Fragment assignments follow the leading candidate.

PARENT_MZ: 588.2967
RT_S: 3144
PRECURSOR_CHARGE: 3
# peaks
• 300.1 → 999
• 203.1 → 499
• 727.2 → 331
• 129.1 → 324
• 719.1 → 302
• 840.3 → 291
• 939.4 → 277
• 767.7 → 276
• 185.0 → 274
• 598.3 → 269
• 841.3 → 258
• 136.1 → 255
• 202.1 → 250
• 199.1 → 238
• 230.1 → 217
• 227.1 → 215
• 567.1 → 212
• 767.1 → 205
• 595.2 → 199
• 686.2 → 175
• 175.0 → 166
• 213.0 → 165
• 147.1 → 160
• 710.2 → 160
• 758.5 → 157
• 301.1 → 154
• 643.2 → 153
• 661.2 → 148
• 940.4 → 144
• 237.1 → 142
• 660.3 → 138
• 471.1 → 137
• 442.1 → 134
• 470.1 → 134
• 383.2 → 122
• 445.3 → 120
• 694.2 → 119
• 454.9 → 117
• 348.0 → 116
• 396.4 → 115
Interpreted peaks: y1 +R (175.0) | y6 (598.3) | y6²⁺ (300.1) | y7 +E (727.2) | y8 +I (840.3) | y9 +V (939.4) | y9²⁺ (470.1) | y14²⁺ (719.1) | y15²⁺ +P (767.7) | b2 +ND (230.1) | y4 or b4 (442.1) | b13²⁺ or y13²⁺ (661.2) | y9 M+1 (940.4)
Suggested sequence: NDPDSTGHVIEGVLGPR (confident)
PTMs: none
Monoisotopic mass: 1761.8646 Da
Precursor error: +2.1 ppm
Cleavages seen: 7 of 16
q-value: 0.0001
Observed mass: 1761.868 Da

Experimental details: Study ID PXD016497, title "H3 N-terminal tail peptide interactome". Origin (species): Xenopus laevis. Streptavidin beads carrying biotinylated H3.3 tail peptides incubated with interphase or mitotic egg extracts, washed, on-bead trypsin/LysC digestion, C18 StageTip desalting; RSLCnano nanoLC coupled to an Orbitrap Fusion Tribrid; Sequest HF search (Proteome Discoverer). Proteins were cut into peptides with trypsin. Fragmentation technique: HCD. Low-resolution MS/MS; allow 0.5 m/z on fragment masses.